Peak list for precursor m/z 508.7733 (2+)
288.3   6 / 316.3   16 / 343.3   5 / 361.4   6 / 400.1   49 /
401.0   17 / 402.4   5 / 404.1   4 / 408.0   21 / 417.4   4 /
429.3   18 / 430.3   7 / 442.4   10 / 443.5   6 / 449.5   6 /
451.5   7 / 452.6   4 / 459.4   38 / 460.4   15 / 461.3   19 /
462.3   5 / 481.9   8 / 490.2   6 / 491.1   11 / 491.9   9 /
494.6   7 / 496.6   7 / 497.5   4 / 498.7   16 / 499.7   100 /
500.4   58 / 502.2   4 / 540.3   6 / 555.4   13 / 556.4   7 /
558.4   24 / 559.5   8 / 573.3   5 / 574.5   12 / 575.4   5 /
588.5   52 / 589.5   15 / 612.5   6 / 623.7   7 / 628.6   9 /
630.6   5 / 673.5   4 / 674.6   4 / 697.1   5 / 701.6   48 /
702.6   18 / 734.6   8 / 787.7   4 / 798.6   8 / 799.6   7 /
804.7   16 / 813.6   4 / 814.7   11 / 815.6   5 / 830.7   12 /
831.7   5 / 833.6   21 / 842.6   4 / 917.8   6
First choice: SDIIEGNIR, 0.99
Modifications: none
Monoisotopic mass: 1015.5298 Da
Error: +2.2 ppm
Bonds covered: 6 of 8
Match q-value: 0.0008
Species: Selaginella moellendorffii
Peak labels: 316.3 (b(3)); 402.4 (y(3)); 408.0 (y(7)++); 429.3 (b(4)); 430.3 (b(4) M+1); 459.4 (y(4)); 460.4 (y(4) M+1); 499.7 (prec-H2O++); 540.3 (b(5)-H2O); 558.4 (b(5)); 559.5 (b(5) M+1); 588.5 (y(5)); 589.5 (y(5) M+1); 701.6 (y(6)); 702.6 (y(6) M+1); 814.7 (y(7)); 815.6 (y(7) M+1); 842.6 (b(8))

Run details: The material is from Selaginella moellendorffii. Cleaved with trypsin. Mass spectrometer used: Orbitrap Fusion Lumos. MS2 resolution: low (0.5 m/z tolerance).